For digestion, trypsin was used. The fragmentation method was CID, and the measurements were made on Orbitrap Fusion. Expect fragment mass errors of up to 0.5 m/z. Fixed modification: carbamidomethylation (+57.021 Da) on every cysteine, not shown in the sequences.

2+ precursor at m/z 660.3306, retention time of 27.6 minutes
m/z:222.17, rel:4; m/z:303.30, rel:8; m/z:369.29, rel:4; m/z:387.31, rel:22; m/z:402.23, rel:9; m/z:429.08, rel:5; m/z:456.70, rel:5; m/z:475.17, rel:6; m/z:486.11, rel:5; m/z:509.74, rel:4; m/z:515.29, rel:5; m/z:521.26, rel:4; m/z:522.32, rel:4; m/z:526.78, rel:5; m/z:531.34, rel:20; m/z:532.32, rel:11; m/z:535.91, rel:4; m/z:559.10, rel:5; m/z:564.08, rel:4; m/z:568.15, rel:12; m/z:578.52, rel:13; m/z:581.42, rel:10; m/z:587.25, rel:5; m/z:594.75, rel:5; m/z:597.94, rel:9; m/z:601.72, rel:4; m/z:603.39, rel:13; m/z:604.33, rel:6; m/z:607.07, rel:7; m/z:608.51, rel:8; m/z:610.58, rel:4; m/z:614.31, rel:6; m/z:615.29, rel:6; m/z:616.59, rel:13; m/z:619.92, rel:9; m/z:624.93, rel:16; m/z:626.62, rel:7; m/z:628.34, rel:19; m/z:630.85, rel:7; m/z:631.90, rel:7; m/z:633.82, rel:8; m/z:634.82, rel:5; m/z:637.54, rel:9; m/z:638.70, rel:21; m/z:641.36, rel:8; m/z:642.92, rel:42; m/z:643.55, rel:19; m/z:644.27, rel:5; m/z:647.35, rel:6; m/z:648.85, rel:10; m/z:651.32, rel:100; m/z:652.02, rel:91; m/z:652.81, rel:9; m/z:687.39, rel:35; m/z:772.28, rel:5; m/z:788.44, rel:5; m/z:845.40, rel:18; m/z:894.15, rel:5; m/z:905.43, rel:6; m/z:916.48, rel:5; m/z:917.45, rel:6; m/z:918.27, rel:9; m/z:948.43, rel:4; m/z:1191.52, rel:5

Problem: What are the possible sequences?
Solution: QQM(ox)AGTGVEVQR
Est. probability: 99%

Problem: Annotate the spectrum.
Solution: {"651.32": "p-H2O²⁺", "687.39": "y6", "387.31": "b3-NH3", "531.34": "y4", "845.40": "y8", "402.23": "y3", "918.27": "b9", "303.30": "y2", "475.17": "b4", "772.28": "b8-NH3", "916.48": "y9", "788.44": "y7", "1191.52": "y11", "515.29": "b5-NH3"}

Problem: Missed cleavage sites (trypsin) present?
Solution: It has none.

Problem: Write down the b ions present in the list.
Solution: b4 and b9.